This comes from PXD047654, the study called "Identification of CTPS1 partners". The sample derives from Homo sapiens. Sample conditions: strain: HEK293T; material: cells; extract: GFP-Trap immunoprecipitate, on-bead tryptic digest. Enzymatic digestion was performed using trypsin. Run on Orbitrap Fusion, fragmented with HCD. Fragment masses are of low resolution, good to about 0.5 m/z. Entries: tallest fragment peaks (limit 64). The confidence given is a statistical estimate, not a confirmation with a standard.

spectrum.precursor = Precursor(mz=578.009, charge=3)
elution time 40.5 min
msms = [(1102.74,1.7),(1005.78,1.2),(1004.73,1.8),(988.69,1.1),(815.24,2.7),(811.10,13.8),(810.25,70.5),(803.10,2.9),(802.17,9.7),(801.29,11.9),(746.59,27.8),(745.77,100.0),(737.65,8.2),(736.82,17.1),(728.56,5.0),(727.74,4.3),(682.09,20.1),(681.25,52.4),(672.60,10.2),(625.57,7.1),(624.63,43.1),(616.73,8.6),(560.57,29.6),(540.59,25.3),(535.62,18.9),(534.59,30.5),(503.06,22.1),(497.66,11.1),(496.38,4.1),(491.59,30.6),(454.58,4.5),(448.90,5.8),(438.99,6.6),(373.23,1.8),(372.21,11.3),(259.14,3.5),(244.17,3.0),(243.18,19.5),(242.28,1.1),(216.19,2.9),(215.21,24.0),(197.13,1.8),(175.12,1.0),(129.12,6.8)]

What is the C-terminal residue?
Lysine, symbol K.

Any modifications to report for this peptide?
The answer is no.

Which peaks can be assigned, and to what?
y6 728.56, y7 +S 815.24, y13++ 745.77, y13+++ 497.66, b10 1004.73, b10++ 503.06, b13++ +EIP 672.60, y3-NH3 372.21, y11-H2O++ or y11-NH3++ 616.73, y3-NH3 isotope 373.23, b10 isotope 1005.78

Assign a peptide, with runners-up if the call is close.
AGLKLALHLSEIPNQK
ID confidence: 0.98
Could also be: none in contention